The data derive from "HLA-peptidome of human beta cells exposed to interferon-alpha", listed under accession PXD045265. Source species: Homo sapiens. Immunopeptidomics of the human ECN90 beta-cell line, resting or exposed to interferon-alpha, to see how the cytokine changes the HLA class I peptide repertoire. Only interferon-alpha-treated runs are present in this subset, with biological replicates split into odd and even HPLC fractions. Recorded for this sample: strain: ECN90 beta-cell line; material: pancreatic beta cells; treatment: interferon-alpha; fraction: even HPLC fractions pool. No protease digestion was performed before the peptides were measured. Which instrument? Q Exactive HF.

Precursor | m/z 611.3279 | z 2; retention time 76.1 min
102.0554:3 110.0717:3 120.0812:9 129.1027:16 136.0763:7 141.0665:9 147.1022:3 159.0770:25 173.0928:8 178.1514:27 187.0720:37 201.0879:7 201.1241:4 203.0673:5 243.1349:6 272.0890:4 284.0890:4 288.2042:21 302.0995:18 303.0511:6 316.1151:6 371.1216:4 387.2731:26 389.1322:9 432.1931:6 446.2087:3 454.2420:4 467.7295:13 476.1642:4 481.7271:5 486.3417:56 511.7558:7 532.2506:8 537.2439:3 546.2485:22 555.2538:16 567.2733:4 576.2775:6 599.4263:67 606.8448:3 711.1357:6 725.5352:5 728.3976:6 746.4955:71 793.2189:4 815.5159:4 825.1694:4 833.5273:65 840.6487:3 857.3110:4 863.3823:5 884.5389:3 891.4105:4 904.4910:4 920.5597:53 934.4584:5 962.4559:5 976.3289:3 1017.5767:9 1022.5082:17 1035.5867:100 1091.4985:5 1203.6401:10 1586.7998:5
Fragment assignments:
y2: 288.2042
y3: 387.2731
y4: 486.3417
y5: 599.4263
y6: 746.4955
y7: 833.5273
y8: 920.5597
y9: 1035.5867
b2: 187.0720
b3: 302.0995
b4: 389.1322
b5: 476.1642
b9: 934.4584
y7-H2O: 815.5159
y9-H2O: 1017.5767
b3-H2O: 284.0890
b4-H2O: 371.1216
a2: 159.0770
internal-DS: 203.0673
imm. E: 102.0554
imm. F: 120.0812
Proposed sequence: GEDSSFLVVRL
Posterior probability: 99%
Elemental formula: C54H88N14O18 | Calculated monoisotopic mass: 1220.6401 Da | Matched intensity: 66% | Bond coverage: 8 of 10 | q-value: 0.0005 | Protein: Nuclear pore complex protein Nup88 (NUP88, Q99567)